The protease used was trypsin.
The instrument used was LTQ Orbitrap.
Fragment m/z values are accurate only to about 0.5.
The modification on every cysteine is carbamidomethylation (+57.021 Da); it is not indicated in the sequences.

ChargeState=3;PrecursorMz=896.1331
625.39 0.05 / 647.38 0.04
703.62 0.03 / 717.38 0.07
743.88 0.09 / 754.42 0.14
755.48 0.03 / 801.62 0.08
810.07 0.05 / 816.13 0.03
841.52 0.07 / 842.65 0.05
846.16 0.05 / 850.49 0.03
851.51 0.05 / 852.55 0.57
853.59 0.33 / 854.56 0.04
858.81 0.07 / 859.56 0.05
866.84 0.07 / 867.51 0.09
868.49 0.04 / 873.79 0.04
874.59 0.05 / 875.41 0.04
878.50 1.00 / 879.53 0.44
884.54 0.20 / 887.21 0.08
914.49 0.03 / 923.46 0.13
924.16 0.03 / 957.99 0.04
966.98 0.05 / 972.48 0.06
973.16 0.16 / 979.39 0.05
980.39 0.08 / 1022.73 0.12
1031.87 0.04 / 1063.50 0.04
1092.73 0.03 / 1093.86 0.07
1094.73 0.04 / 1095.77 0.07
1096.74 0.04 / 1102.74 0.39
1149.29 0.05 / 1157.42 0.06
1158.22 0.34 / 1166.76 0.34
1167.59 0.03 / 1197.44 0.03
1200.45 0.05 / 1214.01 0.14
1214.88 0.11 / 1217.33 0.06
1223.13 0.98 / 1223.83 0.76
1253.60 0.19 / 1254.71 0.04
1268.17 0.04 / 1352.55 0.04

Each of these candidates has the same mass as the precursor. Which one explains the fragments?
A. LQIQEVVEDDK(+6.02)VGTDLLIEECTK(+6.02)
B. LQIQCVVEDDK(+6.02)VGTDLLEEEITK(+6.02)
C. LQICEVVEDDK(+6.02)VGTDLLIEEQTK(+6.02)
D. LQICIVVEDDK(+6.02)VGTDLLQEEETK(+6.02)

B; LQIQCVVEDDK(+6.02)VGTDLLEEEITK(+6.02). b and y ions matched to peaks: 6 for A, 23 for B, 13 for C and 7 for D.

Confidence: confident
Peak labels:
| m/z | ion |
|---|---|
| 717.38 | b12++ |
| 743.88 | y13++ |
| 754.42 | y6 |
| 755.48 | y6 isotope |
| 801.62 | y14++ |
| 841.52 | b7 |
| 867.51 | y7 |
| 868.49 | y7 isotope |
| 923.46 | y16++ |
| 973.16 | y17++ |
| 980.39 | y8 |
| 1022.73 | y18++ or b18-H2O++ |
| 1102.74 | y19++ |
| 1166.76 | y20++ |
| 1200.45 | b10 |
| 1217.33 | b21++ |
| 1223.13 | y21++ |
| 1253.60 | y11 |
| 1254.71 | y11 isotope |